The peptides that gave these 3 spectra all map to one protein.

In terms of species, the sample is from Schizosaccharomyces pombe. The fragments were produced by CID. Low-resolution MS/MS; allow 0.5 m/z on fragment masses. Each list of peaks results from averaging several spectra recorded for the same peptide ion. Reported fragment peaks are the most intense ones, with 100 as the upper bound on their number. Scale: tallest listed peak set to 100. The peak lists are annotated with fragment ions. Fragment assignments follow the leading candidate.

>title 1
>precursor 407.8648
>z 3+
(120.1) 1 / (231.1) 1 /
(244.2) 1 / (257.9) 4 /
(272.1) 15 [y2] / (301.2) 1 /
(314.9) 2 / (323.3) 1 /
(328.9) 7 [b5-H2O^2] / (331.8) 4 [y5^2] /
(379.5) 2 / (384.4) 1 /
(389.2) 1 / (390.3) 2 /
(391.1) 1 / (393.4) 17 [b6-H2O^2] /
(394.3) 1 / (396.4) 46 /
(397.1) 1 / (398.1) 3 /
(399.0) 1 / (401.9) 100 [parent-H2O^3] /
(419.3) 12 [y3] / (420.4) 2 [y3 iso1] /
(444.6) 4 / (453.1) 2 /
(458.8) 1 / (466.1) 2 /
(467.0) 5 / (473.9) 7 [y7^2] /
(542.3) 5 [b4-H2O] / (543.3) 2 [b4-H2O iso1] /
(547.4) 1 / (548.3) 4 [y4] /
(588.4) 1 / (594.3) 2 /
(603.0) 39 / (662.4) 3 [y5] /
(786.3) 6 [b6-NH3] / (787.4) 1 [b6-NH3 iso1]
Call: QFFHNEFPR (99%)

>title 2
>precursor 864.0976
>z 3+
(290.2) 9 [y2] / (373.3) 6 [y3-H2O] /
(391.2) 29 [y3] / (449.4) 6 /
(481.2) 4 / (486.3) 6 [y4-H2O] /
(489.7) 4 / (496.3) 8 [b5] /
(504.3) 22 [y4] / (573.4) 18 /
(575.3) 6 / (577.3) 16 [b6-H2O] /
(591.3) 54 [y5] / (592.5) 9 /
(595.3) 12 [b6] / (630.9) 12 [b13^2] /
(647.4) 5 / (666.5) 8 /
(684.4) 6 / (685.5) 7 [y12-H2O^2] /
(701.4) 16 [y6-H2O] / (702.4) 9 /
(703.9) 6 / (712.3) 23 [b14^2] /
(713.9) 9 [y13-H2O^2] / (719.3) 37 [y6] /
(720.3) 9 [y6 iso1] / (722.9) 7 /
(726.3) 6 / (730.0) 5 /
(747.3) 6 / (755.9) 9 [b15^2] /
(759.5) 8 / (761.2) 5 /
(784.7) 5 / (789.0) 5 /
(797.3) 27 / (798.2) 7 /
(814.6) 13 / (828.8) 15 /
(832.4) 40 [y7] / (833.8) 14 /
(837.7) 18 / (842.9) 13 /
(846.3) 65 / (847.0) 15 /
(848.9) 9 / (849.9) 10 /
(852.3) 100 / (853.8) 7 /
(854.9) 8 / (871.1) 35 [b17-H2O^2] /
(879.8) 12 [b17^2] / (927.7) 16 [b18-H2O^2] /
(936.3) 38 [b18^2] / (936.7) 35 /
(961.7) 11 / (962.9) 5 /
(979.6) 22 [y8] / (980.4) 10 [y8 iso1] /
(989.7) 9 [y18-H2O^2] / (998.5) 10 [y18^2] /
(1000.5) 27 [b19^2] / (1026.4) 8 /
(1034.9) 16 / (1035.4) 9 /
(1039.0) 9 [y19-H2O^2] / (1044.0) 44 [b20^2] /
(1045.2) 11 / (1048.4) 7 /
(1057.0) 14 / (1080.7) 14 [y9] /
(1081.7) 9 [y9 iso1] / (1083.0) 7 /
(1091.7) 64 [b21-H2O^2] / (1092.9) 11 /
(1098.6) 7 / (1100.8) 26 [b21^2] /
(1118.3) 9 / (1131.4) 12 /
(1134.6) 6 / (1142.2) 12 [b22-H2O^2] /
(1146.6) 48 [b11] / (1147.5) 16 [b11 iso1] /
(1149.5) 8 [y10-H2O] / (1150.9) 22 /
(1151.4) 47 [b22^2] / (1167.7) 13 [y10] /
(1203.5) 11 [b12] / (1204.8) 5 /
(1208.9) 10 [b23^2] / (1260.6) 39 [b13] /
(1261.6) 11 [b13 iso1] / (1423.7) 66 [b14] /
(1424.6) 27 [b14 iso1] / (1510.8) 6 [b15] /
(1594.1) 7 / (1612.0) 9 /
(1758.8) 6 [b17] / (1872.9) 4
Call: Q(-17.03)TVLAVADHDIGGYSTFLQSLTDR (99%)

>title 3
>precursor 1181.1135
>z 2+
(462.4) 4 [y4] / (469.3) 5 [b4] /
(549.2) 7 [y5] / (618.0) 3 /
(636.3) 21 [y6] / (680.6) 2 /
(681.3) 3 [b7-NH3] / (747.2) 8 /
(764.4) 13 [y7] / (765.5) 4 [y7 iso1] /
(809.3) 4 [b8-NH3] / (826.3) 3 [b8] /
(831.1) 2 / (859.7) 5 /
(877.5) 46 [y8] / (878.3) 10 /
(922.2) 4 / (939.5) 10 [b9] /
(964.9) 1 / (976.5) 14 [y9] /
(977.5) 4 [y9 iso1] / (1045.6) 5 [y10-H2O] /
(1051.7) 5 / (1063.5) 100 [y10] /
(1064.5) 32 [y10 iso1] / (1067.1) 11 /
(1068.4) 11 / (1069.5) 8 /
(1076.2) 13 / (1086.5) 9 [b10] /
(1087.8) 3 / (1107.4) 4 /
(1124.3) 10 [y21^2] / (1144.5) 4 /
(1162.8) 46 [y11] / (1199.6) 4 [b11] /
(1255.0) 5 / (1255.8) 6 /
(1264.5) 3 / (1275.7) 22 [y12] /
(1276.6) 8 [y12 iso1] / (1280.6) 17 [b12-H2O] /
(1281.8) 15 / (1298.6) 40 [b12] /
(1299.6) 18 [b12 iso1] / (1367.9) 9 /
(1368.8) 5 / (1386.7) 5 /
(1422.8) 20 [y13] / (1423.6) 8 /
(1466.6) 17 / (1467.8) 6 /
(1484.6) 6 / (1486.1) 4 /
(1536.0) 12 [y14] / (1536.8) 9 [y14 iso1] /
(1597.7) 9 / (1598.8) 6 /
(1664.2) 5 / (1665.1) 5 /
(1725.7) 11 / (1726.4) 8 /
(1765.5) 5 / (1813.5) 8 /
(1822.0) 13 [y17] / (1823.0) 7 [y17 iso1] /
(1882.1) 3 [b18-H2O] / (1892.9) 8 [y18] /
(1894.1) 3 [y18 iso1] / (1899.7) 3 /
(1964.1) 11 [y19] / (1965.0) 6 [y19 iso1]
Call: NPWAAGTQLFLVSVLQSSTGER (99%)

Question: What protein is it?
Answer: Dolichyl-diphosphooligosaccharide--protein glycosyltransferase subunit wbp1 (wbp1, O59866).

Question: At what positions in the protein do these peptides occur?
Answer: QTVLAVADHDIGGYSTFLQSLTDR (22-45), NPWAAGTQLFLVSVLQSSTGER (206-227), QFFHNEFPR (386-394).

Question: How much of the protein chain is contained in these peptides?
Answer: 55 of its 437 residues (13%).